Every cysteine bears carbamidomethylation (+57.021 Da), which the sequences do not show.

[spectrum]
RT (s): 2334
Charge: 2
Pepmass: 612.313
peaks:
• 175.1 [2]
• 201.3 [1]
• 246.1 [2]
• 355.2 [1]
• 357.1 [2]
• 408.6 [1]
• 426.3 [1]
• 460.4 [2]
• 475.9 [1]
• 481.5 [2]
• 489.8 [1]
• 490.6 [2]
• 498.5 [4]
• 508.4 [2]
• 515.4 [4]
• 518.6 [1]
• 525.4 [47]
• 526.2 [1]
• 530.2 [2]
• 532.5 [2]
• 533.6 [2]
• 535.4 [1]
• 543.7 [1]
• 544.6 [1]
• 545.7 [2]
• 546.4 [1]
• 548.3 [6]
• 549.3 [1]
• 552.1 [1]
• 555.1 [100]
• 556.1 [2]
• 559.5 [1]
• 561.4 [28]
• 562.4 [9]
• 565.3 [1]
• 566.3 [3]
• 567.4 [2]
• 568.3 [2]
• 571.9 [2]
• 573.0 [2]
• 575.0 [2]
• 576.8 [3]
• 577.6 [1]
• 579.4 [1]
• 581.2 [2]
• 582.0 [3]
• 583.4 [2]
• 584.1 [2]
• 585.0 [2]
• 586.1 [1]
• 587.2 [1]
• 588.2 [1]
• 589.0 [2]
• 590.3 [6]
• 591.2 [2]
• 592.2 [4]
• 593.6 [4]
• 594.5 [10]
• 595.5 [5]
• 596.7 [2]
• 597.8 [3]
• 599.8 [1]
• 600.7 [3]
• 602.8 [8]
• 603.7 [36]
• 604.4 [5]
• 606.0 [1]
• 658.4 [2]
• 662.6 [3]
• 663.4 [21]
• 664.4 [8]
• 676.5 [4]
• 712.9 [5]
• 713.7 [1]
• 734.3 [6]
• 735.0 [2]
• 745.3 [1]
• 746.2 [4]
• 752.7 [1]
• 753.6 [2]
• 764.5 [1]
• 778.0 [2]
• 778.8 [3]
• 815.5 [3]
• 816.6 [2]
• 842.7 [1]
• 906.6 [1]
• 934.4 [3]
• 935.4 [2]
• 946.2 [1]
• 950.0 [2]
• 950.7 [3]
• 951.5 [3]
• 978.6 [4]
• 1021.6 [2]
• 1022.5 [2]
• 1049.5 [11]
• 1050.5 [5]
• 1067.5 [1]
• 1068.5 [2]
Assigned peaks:
- 460.4: y3
- 525.4: b8 2+
- 548.3: b4
- 549.3: b4 isotope
- 555.1: y8 2+
- 561.4: y4
- 562.4: y4 isotope
- 603.7: prec-H2O 2+
- 658.4: y5-H2O
- 663.4: b5
- 664.4: b5 isotope
- 676.5: y5
- 815.5: y6-NH3
- 816.6: y6-NH3 isotope
- 978.6: y7-NH3
- 1049.5: b8
- 1050.5: b8 isotope
Proposed peptide: DLYRDTWVR (99%)
Modified residues: none
Chemical formula: C55H82N16O16
Bonds covered: 5 of 8
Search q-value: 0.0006
From protein: Mitochondrial fission process protein 1 (Mtfp1, Q9CRB8)
Residues: 12-20
Species: Mus musculus
Measured neutral mass: 1222.611 Da
Residues the ladder does not order: L2-R4, W7-V8

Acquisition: Source species: Mus musculus. The study maps proteins that bind the cardiac ryanodine receptor RyR2 in mouse ventricles and asks how phosphorylation at serine 2814 changes these interactions. Wild-type ventricular lysates were pulled down with anti-RyR2 antibody, IgG isotype control or beads only. Parallel anti-RyR2 pull-downs were done from wild-type, S2814A (non-phosphorylatable) and S2814D (phosphomimetic) knock-in mice. Experimental condition: material: heart ventricle lysate; treatment: no antibody (beads only). Enzyme used for proteolysis: trypsin. MS2 spectra: CID, acquired on LTQ Orbitrap Discovery. Fragment tolerance: 0.5 m/z.